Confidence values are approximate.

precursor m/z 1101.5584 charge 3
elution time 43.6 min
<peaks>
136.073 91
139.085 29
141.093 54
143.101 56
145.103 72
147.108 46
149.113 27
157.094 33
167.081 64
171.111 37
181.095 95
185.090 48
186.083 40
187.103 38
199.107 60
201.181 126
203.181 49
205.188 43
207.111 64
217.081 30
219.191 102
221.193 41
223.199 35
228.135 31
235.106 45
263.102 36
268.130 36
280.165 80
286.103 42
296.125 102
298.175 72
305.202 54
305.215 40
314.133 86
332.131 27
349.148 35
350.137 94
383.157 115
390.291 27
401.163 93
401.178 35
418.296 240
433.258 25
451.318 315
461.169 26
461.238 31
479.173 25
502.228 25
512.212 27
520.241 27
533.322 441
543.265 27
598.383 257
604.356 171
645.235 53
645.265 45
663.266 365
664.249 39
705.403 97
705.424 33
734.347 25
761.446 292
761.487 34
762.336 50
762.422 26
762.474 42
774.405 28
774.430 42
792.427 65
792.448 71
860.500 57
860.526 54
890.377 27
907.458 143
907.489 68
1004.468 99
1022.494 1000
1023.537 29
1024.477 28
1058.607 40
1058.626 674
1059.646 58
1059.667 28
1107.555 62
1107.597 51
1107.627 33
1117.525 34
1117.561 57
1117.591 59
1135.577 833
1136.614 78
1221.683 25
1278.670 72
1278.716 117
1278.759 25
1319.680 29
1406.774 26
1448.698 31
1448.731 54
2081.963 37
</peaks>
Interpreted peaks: y1+ = 451.318 | y2+ = 598.383 | y3+ = 761.446 | y4+ = 860.526 | y6+ = 1058.626 | y7+ = 1221.683 | y8+ = 1278.716 | y9+ = 1406.774 | b1+ = 418.296 | b2+ = 533.322 | b3+ = 604.356 | b4+ = 705.403 | b5+ = 792.448 | b6+ = 907.458 | b7+ = 1022.494 | b8+ = 1135.577 | b10+ = 1319.680 | b11+ = 1448.698 | b17+ = 2081.963 | b5-H2O+ = 774.430 | b7-H2O+ = 1004.468 | b8-H2O+ = 1117.561 | int. PT-CO = 171.111 | int. PT-H2O = 181.095 | int. PT = 199.107 | int. SF-CO = 207.111 | int. SE = 217.081 | int. VQ = 228.135 | int. SF = 235.106 | int. FD = 263.102 | int. IPS-H2O = 280.165 | int. PSE-H2O = 296.125 | int. IPS = 298.175 | int. PSE = 314.133 | int. QGY = 349.148 | int. SFD = 350.137 | int. YPTV = 461.238 | int. ESFD = 479.173 | int. PSESFD = 663.266 | imm. Y = 136.073 | tag ion = 305.215
First choice: [iTRAQ8plex]-LDATSN[Deamidated]DIPSESFDVQGYPTVYFK[iTRAQ8plex] (confidence 99%)
Calculated mass: 3301.6492 Da | Error: +1.3 ppm | Intensity explained: 70% | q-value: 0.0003 | Protein's organism: Arachis hypogaea

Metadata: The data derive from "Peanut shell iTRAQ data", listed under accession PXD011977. Species sampled: Arachis hypogaea. Sample details: run type: fraction series; material: shell; extract: high-pH reversed-phase peptide fraction; itraq channels: mixed treatment conditions. The digest was prepared with trypsin. Acquisition was done on TripleTOF 5600.